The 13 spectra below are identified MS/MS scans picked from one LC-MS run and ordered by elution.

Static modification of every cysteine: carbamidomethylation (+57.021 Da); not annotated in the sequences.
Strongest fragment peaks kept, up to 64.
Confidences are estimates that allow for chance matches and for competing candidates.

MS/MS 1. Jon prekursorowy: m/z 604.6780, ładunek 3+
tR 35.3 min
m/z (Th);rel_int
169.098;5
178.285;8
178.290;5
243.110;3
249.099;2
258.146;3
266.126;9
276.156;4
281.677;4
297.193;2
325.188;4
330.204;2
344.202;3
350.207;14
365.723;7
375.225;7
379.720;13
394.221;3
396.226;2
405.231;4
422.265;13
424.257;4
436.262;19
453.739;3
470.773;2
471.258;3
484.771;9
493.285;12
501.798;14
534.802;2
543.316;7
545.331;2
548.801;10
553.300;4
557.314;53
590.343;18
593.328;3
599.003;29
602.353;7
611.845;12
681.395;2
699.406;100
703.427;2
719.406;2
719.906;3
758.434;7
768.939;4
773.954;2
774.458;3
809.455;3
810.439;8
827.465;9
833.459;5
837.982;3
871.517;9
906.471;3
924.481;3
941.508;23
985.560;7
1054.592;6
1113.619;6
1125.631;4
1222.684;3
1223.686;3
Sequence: HQKPVPALNQPGGIVEK 0.99
PTMs: none; Share of listed intensity explained: 86%; Bonds covered: 14 of 16; Precursor neutral mass: 1811.012 Da
Assignments: 169.098 int PA, 243.110 int NQ, 249.099 b2-NH3, 258.146 y2-H2O, 266.126 b2, 276.156 y2, 325.188 int PGGI, 344.202 b6++, 350.207 y7++, 375.225 y3, 379.720 b7++, 394.221 b3, 396.226 int PALN, 405.231 y8-H2O++, 424.257 int PGGIV, 436.262 b8++, 471.258 y9++, 484.771 b9-NH3++, 493.285 b9++, 545.331 y5, 548.801 b10-NH3++, 553.300 int PGGIVE, 557.314 b10++, 590.343 b5, 599.003 p-NH3+++, 602.353 y6, 611.845 y12++, 681.395 y7-H2O, 699.406 y7, 719.406 b14++, 719.906 b14++ 13C, 758.434 b7, 768.939 b15++, 773.954 y15++, 774.458 y15++ 13C, 809.455 y8-H2O, 810.439 y8-NH3, 827.465 y8, 833.459 b16++, 837.982 y16++, 871.517 b8, 924.481 y9-NH3, 941.508 y9, 985.560 b9, 1054.592 y10, 1113.619 b10, 1125.631 y11, 1222.684 y12, 1223.686 y12 13C

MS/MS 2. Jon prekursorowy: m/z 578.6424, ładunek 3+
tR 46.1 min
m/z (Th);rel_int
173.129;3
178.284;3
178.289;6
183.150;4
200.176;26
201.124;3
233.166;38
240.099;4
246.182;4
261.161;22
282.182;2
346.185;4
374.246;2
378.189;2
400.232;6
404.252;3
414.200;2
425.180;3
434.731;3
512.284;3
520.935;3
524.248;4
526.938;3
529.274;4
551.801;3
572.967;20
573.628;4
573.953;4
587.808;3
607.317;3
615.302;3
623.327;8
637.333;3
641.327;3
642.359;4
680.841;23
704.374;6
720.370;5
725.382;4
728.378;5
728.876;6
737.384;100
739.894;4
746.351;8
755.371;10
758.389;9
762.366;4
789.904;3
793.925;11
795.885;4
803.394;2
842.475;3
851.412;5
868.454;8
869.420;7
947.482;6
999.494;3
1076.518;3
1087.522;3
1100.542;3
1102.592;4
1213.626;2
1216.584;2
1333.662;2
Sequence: FLLDANLGKGEGDKEK 0.99
PTMs: none; Share of listed intensity explained: 54%; Bonds covered: 8 of 15; Precursor neutral mass: 1732.905 Da
Assignments: 233.166 a2, 261.161 b2, 374.246 b3, 404.252 y3, 414.200 int LDAN, 572.967 p-NH3+++, 587.808 y11++, 623.327 y12++, 680.841 y13++, 728.378 y14-H2O++, 728.876 y14-NH3++, 737.384 y14++, 762.366 y7, 793.925 y15++, 947.482 y9
Likely co-fragmented peptide: SAEHVLTMLNEHEVK/3 at m/z 579.63, with 246.182 y2, 425.180 b4, 512.284 y4, 524.248 b5, 637.333 b6, 641.327 y5, 755.371 y6, 868.454 y7, 869.420 b8, 999.494 y8, 1100.542 y9, 1213.626 y10

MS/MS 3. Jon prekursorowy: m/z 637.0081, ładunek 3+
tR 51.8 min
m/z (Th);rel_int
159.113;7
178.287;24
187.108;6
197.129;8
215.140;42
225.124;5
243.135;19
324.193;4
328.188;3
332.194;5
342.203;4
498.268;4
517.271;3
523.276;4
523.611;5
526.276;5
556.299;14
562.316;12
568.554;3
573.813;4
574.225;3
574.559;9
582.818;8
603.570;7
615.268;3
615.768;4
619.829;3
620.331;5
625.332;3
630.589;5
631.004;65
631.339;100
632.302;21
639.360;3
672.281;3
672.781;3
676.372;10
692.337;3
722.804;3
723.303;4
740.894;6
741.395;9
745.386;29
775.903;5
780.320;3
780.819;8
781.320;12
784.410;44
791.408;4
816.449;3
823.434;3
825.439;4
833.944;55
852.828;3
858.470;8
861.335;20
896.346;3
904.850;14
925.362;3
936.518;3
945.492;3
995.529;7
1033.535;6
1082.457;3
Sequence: EIVSELDKHIIGQDNAK 0.99
PTMs: none; Share of listed intensity explained: 74%; Bonds covered: 11 of 16; Precursor neutral mass: 1908.002 Da
Assignments: 159.113 int VS-CO, 187.108 int VS, 215.140 a2, 225.124 b2-H2O, 243.135 b2, 324.193 b3-H2O, 332.194 y3, 342.203 b3, 498.268 y9++, 517.271 b9-H2O++, 523.276 y14+++, 523.611 y14+++ 13C, 526.276 b9++, 556.299 y15+++, 562.316 y10++, 573.813 b10-H2O++, 582.818 b10++, 619.829 y11++, 631.004 p-H2O+++, 631.339 p-H2O+++ 13C, 632.302 y6, 639.360 b11++, 676.372 y12++, 740.894 y13++, 741.395 y13++ 13C, 745.386 y7, 775.903 y14-NH3++, 784.410 y14++, 833.944 y15++, 858.470 y8, 995.529 y9, 1033.535 b9-H2O

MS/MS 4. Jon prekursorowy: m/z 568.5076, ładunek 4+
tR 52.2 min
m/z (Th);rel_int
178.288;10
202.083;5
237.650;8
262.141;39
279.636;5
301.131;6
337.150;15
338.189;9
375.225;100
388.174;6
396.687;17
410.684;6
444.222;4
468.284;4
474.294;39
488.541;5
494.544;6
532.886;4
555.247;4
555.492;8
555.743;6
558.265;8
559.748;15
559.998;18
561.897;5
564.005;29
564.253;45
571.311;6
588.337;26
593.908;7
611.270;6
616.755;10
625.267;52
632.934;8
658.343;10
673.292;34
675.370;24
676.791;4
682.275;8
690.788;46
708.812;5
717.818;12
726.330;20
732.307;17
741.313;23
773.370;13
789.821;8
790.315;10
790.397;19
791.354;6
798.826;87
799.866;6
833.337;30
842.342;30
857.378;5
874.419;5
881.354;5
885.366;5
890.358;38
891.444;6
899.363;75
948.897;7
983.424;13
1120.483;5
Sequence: TREGNDFYHEMTDSNVIDK 0.99
PTMs: none; Share of listed intensity explained: 89%; Bonds covered: 14 of 18; Precursor neutral mass: 2270.001 Da
Assignments: 202.083 int SN, 237.650 y4++, 262.141 y2, 279.636 b5++, 301.131 int YH, 337.150 b6++, 338.189 y6++, 375.225 y3, 410.684 b7++, 444.222 b4, 474.294 y4, 494.544 b12+++, 532.886 b13+++, 558.265 b5, 561.897 b14+++, 564.005 p-H2O++++, 564.253 p-NH3++++, 571.311 y5-NH3, 588.337 y5, 616.755 b10-NH3++, 625.267 b10++, 632.934 b16+++, 658.343 y6-NH3, 673.292 b6, 675.370 y6, 682.275 b11-NH3++, 690.788 b11++, 717.818 y12-NH3++, 726.330 y12++, 732.307 b12-H2O++, 741.313 b12++, 773.370 y7-NH3, 789.821 b13-H2O++, 790.315 b13-NH3++, 790.397 y7, 791.354 y13-NH3++, 798.826 b13++, 799.866 y13++, 833.337 b14-H2O++, 842.342 b14++, 857.378 y14++, 874.419 y8-NH3, 890.358 b15-H2O++, 891.444 y8, 899.363 b15++, 948.897 b16++, 983.424 b8, 1120.483 b9

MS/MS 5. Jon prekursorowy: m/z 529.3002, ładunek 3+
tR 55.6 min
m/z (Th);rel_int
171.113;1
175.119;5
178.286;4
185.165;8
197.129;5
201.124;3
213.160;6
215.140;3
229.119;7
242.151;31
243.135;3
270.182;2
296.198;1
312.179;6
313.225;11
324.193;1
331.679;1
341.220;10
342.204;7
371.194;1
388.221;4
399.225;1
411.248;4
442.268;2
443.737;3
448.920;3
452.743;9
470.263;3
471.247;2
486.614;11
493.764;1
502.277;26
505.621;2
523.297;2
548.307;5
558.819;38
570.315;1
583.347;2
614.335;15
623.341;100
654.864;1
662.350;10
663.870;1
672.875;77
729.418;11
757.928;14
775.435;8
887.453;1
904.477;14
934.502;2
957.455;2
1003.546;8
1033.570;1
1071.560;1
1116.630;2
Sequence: AGLVELVEINHVHR 0.99
PTMs: none; Share of listed intensity explained: 96%; Bonds covered: 13 of 13; Precursor neutral mass: 1584.879 Da
Assignments: 171.113 int GL, 175.119 y1, 185.165 int LV-CO, 201.124 int VE-CO, 213.160 int LV, 215.140 int EL-CO, 229.119 int VE, 242.151 b3, 243.135 int EL, 270.182 int GLV, 312.179 y2, 313.225 a4, 324.193 int LVE-H2O, 331.679 y5++, 341.220 b4, 342.204 int LVE, 388.221 y6++, 399.225 int GLVE, 411.248 y3, 442.268 a5, 443.737 y7-H2O++, 448.920 y11+++, 452.743 y7++, 470.263 b5, 471.247 int ELVE, 486.614 y12+++, 493.764 y8-NH3++, 502.277 y8++, 505.621 y13+++, 523.297 p-H2O+++, 548.307 y4, 558.819 y9++, 583.347 b6, 614.335 y10-H2O++, 623.341 y10++, 662.350 y5, 663.870 y11-H2O++, 672.875 y11++, 729.418 y12++, 757.928 y13++, 775.435 y6, 887.453 y7-NH3, 904.477 y7, 1003.546 y8, 1116.630 y9

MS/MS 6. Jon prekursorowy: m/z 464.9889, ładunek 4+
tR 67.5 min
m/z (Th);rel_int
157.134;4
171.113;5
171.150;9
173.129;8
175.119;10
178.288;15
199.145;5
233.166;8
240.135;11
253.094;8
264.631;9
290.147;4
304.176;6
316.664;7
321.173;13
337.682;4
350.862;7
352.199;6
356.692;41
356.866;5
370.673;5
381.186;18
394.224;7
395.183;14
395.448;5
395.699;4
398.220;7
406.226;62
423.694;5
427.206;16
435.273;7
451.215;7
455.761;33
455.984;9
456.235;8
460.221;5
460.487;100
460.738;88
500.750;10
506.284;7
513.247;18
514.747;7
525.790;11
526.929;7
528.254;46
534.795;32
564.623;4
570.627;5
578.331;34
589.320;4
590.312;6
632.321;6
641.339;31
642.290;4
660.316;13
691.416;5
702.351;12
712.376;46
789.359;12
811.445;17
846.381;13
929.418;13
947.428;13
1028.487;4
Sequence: FLHDFEGTVVAITHDR 0.99
PTMs: none; Share of listed intensity explained: 78%; Bonds covered: 14 of 15; Precursor neutral mass: 1855.926 Da
Assignments: 171.113 int VA, 171.150 int VV-CO, 175.119 y1, 199.145 int VV, 233.166 a2, 253.094 int HD, 264.631 y4++, 290.147 y2, 304.176 y8+++, 321.173 y5++, 352.199 int ITH, 356.692 y6++, 356.866 y10+++, 395.183 b6++, 398.220 b3, 406.226 y7++, 423.694 b7++, 427.206 y3, 455.761 y8++, 460.487 p-H2O++++, 460.738 p-NH3++++, 506.284 y9++, 513.247 b4, 514.747 b9-H2O++, 525.790 y10-H2O++, 528.254 y4, 534.795 y10++, 570.627 y15+++, 590.312 y11-H2O++, 632.321 a5, 641.339 y5, 660.316 b5, 712.376 y6, 789.359 b6, 811.445 y7, 846.381 b7, 929.418 b8-H2O, 947.428 b8, 1028.487 b9-H2O

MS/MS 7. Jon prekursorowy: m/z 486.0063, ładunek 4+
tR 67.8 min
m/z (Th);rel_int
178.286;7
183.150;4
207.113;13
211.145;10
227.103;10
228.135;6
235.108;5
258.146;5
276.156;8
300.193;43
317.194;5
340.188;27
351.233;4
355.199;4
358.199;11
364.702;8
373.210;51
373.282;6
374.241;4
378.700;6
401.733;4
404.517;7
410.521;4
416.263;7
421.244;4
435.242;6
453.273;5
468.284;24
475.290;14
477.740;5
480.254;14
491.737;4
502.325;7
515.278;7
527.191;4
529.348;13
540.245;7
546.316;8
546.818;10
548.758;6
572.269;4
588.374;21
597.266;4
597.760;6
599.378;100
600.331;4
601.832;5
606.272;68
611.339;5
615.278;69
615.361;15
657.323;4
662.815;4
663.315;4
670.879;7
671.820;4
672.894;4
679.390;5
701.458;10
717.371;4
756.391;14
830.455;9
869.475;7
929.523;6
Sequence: EYDHIKDVNDLPELLK 0.90
PTMs: none; Share of listed intensity explained: 49%; Bonds covered: 4 of 15; Precursor neutral mass: 1939.996 Da
Assignments: 183.150 int LP-CO, 211.145 int LP, 227.103 int PE, 300.193 y5++, 340.188 int LPE, 373.282 y3, 410.521 b10+++, 453.273 int LPEL, 491.737 b8-H2O++, 502.325 y4, 527.191 b4-H2O, 548.758 b9-H2O++, 599.378 y5, 606.272 b10-H2O++, 615.278 b10++, 662.815 b11-H2O++, 663.315 b11-H2O++ 13C, 671.820 b11++

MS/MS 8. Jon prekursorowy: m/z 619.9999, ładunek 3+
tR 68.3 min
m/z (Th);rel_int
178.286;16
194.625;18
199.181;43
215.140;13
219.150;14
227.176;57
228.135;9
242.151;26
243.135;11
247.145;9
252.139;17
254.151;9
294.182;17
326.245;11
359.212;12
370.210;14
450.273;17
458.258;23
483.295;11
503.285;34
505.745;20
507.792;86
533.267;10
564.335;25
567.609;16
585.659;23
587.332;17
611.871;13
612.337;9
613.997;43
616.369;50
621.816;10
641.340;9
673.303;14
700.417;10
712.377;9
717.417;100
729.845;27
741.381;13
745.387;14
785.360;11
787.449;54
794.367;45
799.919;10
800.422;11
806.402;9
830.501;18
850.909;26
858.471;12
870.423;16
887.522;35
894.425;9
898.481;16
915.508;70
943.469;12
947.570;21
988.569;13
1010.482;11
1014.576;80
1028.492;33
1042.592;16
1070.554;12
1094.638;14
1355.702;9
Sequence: LQQIEEETGLTIEQVK 0.99
PTMs: none; Share of listed intensity explained: 32%; Bonds covered: 11 of 15; Precursor neutral mass: 1856.978 Da
Assignments: 242.151 b2, 359.212 y6++, 370.210 b3, 483.295 b4, 503.285 y4, 612.337 b5, 613.997 p-H2O+++, 616.369 y5, 717.417 y6, 741.381 b6, 799.919 y14-H2O++, 800.422 y14-H2O++ 13C, 830.501 y7, 870.423 b7, 887.522 y8, 988.569 y9, 1010.482 b9-H2O, 1028.492 b9, 1355.702 b12

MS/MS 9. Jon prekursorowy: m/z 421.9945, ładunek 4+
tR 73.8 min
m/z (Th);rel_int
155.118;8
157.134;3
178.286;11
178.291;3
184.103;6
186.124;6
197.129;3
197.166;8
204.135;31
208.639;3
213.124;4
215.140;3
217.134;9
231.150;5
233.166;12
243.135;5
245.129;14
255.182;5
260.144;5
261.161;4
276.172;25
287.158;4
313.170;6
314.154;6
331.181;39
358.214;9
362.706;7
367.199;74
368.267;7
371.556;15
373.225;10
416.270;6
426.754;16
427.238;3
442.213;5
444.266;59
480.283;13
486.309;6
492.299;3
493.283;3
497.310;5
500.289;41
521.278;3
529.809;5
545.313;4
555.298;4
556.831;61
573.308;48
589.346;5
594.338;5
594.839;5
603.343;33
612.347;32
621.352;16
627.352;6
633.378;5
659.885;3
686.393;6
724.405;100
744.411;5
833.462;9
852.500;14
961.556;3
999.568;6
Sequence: KMALELFKPFIYGK 0.99
PTMs: none; Share of listed intensity explained: 90%; Bonds covered: 11 of 13; Precursor neutral mass: 1683.949 Da
Assignments: 184.103 y3++, 186.124 y2-H2O, 204.135 y2, 215.140 int LE-CO, 217.134 int PF-CO, 233.166 int LF-CO, 243.135 int LE, 245.129 int PF, 260.144 b2, 261.161 int LF, 276.172 int FK, 287.158 b5++, 313.170 b3-H2O, 314.154 b3-NH3, 331.181 b3, 358.214 int PFI, 362.706 y6++, 367.199 y3, 371.556 y9+++, 373.225 int FKP, 416.270 a4, 426.754 y7++, 427.238 b4-NH3, 444.266 b4, 480.283 y4, 486.309 int LFKP, 500.289 y8++, 521.278 int PFIY, 529.809 b9++, 545.313 a5, 555.298 b5-H2O, 556.831 y9++, 573.308 b5, 594.338 b10-H2O++, 594.839 b10-H2O++ 13C, 603.343 b10++, 612.347 y10-H2O++, 621.352 y10++, 627.352 y5, 659.885 b11++, 686.393 b6, 724.405 y6, 833.462 b7, 852.500 y7, 961.556 b8, 999.568 y8

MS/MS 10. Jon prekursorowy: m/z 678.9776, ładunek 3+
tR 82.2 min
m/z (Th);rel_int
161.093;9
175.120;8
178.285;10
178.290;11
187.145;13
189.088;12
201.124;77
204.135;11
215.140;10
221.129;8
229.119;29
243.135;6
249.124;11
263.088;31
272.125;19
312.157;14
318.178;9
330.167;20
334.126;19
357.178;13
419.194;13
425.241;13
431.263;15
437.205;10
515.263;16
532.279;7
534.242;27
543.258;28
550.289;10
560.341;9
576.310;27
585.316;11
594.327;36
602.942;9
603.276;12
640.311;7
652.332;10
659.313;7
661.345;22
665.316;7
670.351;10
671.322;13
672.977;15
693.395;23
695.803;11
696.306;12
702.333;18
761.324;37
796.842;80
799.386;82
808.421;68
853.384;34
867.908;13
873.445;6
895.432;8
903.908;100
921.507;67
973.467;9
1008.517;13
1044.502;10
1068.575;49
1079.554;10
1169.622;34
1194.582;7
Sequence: DITLAMDCAASEFYKDGK 0.90
PTMs: only the fixed ones; Share of listed intensity explained: 36%; Bonds covered: 8 of 17; Precursor neutral mass: 2033.911 Da
Assignments: 201.124 a2, 204.135 y2, 229.119 b2, 312.157 b3-H2O, 330.167 b3, 425.241 b4-H2O, 602.942 y16+++, 603.276 y16+++ 13C, 672.977 p-H2O+++, 695.803 y12++, 696.306 y12++ 13C, 761.324 y13++, 796.842 y14++, 853.384 y15++, 903.908 y16++, 973.467 y8, 1044.502 y9

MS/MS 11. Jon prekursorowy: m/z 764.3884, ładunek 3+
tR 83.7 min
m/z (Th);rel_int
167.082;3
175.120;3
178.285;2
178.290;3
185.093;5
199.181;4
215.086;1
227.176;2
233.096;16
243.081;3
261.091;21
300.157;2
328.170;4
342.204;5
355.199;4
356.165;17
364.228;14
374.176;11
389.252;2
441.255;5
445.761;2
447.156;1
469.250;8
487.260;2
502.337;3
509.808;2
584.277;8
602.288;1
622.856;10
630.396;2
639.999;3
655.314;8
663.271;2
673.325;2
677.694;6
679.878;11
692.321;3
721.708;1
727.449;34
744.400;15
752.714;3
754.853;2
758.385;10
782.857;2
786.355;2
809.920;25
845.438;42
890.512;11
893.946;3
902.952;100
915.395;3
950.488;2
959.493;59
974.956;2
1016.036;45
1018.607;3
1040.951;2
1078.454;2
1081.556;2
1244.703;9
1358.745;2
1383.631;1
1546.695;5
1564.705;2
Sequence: EMLLDAMENPEKYPQLTIR 0.99
PTMs: none; Share of listed intensity explained: 94%; Bonds covered: 16 of 18; Precursor neutral mass: 2290.143 Da
Assignments: 175.120 y1, 199.181 int LL-CO, 227.176 int LL, 233.096 a2, 243.081 b2-H2O, 261.091 b2, 300.157 int LDA, 342.204 int LLD, 355.199 int PEK, 356.165 b3-H2O, 364.228 y6++, 374.176 b3, 389.252 y3, 445.761 y7++, 447.156 int DAME, 469.250 b4-H2O, 487.260 b4, 502.337 y4, 509.808 y8++, 584.277 b5-H2O, 602.288 b5, 622.856 y10++, 630.396 y5, 639.999 y16+++, 655.314 b6-H2O, 673.325 b6, 677.694 y17+++, 679.878 y11++, 692.321 b12-H2O++, 727.449 y6, 744.400 y12++, 758.385 p-H2O+++, 782.857 b13++, 786.355 b7-H2O, 809.920 y13++, 845.438 y14++, 890.512 y7, 893.946 y15-H2O++, 902.952 y15++, 915.395 b8-H2O, 950.488 y16-H2O++, 959.493 y16++, 1016.036 y17++, 1018.607 y8, 1081.556 y18++, 1244.703 y10, 1358.745 y11, 1383.631 b12-H2O, 1546.695 b13-H2O, 1564.705 b13

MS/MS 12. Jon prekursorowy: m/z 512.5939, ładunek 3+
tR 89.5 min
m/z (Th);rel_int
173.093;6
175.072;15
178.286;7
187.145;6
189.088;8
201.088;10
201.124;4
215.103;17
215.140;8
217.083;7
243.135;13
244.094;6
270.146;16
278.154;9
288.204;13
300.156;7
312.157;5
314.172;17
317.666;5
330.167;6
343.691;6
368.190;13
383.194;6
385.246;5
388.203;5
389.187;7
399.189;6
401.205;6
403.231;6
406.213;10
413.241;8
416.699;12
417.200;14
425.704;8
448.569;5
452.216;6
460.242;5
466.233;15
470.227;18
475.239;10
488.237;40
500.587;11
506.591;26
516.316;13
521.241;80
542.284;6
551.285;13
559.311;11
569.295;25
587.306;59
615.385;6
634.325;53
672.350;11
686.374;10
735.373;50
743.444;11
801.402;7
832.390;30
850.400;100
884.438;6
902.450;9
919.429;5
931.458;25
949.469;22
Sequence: SSLEAVVDTLDQMK 0.99
PTMs: none; Share of listed intensity explained: 86%; Bonds covered: 10 of 13; Precursor neutral mass: 1534.760 Da
Assignments: 175.072 b2, 187.145 int TL-CO, 189.088 int DT-CO, 201.124 int SL, 215.103 int VD, 215.140 int TL, 217.083 int DT, 243.135 int LE, 244.094 int DQ, 270.146 b3-H2O, 278.154 y2, 300.156 int EAV, 312.157 int SLE-H2O, 317.666 y5++, 330.167 int SLE, 368.190 y6++, 388.203 y3-H2O, 389.187 y3-NH3, 399.189 b4-H2O, 406.213 y3, 413.241 int LEAV, 416.699 y7-H2O++, 417.200 b4, 425.704 y7++, 460.242 a5, 466.233 y8-H2O++, 470.227 b5-H2O, 475.239 y8++, 488.237 b5, 506.591 p-H2O+++, 521.241 y4, 551.285 y10-H2O++, 559.311 a6, 569.295 b6-H2O, 587.306 b6, 634.325 y5, 672.350 y12-H2O++, 686.374 b7, 735.373 y6, 801.402 b8, 832.390 y7-H2O, 850.400 y7, 884.438 b9-H2O, 902.450 b9, 931.458 y8-H2O, 949.469 y8
Likely co-fragmented peptide: AEISM(ox)LEGAVLDIR/3 at m/z 511.61, with 201.088 b2, 288.204 y2, 314.172 b3, 401.205 b4, 403.231 y3, 516.316 y4, 615.385 y5, 743.444 y7

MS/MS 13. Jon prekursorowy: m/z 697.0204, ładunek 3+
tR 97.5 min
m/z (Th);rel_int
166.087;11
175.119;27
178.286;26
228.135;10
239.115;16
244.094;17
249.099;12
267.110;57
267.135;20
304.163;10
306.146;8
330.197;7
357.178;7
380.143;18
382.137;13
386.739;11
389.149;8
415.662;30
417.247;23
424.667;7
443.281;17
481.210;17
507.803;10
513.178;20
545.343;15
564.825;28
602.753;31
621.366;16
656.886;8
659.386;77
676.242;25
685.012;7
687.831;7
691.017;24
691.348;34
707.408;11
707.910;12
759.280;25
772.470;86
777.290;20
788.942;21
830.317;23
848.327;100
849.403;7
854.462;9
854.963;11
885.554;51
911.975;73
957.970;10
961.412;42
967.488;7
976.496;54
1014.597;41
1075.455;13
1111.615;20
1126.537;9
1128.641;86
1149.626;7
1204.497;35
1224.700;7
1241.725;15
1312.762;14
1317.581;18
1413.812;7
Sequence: HEDMYTAINELINKLER 0.99
PTMs: none; Share of listed intensity explained: 93%; Bonds covered: 16 of 16; Precursor neutral mass: 2088.039 Da
Assignments: 175.119 y1, 228.135 int IN, 239.115 a2, 244.094 int NE, 249.099 b2-H2O, 267.110 b2, 304.163 y2, 330.197 y5++, 357.178 int INE, 380.143 b6-H2O++, 382.137 b3, 386.739 y6++, 389.149 b6++, 415.662 b7-H2O++, 417.247 y3, 424.667 b7++, 443.281 y7++, 481.210 b8++, 507.803 y8++, 513.178 b4, 545.343 y4, 564.825 y9++, 602.753 b10++, 621.366 y10++, 656.886 y11++, 659.386 y5, 676.242 b5, 691.017 p-H2O+++, 691.348 p-NH3+++, 707.408 y12++, 707.910 y12++ 13C, 759.280 b6-H2O, 772.470 y6, 777.290 b6, 788.942 y13++, 830.317 b7-H2O, 848.327 b7, 854.462 y14++, 854.963 y14++ 13C, 885.554 y7, 911.975 y15++, 957.970 b16++, 961.412 b8, 967.488 y16-H2O++, 976.496 y16++, 1014.597 y8, 1075.455 b9, 1111.615 y9-NH3, 1128.641 y9, 1204.497 b10, 1224.700 y10-NH3, 1241.725 y10, 1312.762 y11, 1317.581 b11, 1413.812 y12

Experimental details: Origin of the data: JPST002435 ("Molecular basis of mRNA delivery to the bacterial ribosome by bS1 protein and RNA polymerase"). The origin of the sample is Escherichia coli. Sample details: fraction: peptide SEC fraction 10. For digestion, trypsin was used. Instrument used: Orbitrap Fusion Lumos. Fragmentation used: HCD.